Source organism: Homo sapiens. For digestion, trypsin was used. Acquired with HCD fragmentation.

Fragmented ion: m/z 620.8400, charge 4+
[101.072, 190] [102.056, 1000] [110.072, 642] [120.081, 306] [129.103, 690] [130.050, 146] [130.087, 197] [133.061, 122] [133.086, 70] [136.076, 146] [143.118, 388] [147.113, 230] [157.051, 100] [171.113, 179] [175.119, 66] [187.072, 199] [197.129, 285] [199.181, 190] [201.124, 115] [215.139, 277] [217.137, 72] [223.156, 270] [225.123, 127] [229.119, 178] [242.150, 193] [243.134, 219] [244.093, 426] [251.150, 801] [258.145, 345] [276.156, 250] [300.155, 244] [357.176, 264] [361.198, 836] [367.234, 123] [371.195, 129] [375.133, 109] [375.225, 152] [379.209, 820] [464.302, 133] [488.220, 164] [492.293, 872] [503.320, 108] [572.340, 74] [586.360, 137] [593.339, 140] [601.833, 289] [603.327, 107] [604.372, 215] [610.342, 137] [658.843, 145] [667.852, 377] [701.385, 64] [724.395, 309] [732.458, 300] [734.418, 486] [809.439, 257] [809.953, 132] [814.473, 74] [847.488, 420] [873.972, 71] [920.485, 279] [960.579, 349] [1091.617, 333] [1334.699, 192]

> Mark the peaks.
ion	m/z
y1	147.113
y2	276.156
y3	375.225
y4	503.320
y5	604.372
y6	732.458
y7	847.488
y8	960.579
y9	1091.617
y10^2	610.342
y11	1334.699
y11^2	667.852
y12^2	724.395
y15^2	873.972
y18^3	701.385
b2	251.150
b3	379.209
b4	492.293
b6	734.418
b8	920.485
y1-18	129.103
y1-17	130.087
y2-18	258.145
y5-18	586.360
y11-18^2	658.843
b3-18	361.198
b5-18	603.327
a2	223.156
a4	464.302
int. GL-28	143.118
int. GL	171.113
int. EG	187.072
int. ID-28	201.124
int. IE-28	215.139
int. IE-18	225.123
int. ID	229.119
int. LQ	242.150
int. IE	243.134
int. DQ	244.093
int. IEG	300.155
int. IDQ	357.176
int. QIE	371.195
int. DQM	375.133
int. IDQM	488.220
immonium Q	101.072
immonium E	102.056
immonium H	110.072

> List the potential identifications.
HLQIEIEGLIDQMIDKTKVEK
Est. probability: 99%
Close rivals: none found

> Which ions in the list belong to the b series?
b2, b3, b4, b6 and b8.